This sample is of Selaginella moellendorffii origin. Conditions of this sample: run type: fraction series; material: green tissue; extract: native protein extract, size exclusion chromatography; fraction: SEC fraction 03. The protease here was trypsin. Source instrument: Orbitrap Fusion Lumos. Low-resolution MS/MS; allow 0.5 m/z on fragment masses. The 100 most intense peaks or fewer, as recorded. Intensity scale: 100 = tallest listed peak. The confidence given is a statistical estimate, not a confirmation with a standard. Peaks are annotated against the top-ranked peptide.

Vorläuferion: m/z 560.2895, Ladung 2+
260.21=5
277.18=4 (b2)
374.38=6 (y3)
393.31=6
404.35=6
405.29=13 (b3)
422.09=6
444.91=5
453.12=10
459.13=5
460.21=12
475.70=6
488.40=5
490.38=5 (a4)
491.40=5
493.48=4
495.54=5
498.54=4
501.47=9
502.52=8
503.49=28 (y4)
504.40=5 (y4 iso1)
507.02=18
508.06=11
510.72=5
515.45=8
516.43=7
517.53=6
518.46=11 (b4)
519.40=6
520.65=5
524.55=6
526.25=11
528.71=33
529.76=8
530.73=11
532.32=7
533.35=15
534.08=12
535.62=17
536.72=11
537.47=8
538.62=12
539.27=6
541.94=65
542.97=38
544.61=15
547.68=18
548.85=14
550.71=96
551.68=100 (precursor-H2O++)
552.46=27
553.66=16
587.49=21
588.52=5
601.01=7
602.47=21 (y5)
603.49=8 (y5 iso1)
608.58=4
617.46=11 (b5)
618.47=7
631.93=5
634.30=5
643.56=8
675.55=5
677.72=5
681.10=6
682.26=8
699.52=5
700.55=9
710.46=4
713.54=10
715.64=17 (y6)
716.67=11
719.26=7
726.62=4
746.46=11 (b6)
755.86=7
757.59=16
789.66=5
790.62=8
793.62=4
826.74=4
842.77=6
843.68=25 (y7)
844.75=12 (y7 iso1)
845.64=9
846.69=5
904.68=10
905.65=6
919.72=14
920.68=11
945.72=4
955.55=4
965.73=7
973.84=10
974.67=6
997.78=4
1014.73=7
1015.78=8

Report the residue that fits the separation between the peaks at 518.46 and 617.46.
A difference of 99.00 is observed; it matches valine (V), residue mass 99.07.

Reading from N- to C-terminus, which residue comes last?
Lysine [K].

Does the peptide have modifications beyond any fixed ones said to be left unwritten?
Yes, this peptide has oxidation on M1.

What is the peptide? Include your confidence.
M[+15.9949]EQLVEVQK [99%]

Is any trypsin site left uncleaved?
Zero missed sites.

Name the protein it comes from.
snRNP core protein D2 (SELMODRAFT_439675, D8R4X9), residues 807 to 815; number of other genes with the same peptide: 1.

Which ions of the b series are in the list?
b2, b3, b4, b5 and b6.

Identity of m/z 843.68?
The annotation at m/z 843.68 is y7, which stands for the last 7 residues (QLVEVQK), charge 1+.